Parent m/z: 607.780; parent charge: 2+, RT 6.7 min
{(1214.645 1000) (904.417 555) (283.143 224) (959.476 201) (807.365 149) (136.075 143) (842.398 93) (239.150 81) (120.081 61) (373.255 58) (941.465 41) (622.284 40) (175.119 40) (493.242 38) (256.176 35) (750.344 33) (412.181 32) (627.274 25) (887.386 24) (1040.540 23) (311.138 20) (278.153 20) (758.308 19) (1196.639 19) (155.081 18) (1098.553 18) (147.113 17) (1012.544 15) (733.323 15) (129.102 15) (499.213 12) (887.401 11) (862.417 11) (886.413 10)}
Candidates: {"YFPGQESQMK": "near certain"}
Modified residues: none | Formula: C54H79N13O17S | Calculated mass: 1213.5438 Da | Bonds covered: 7 of 9 | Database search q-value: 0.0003
Annotated peaks: 147.113 y1 | 278.153 y2 | 493.242 y4 | 622.284 y5 | 750.344 y6 | 807.365 y7 | 904.417 y8 | 311.138 b2 | 129.102 y1-H2O | 733.323 y6-NH3 | 886.413 y8-H2O | 887.386 y8-NH3 | 283.143 a2 | 155.081 internal-PG | 412.181 internal-PGQE | 499.213 internal-PGQES | 627.274 internal-PGQESQ | 120.081 imm(F) | 136.075 imm(Y)

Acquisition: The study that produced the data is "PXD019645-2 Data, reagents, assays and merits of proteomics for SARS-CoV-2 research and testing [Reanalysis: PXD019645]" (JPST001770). Digestion was done with trypsin. What were the spectra measured on? Orbitrap Fusion Lumos.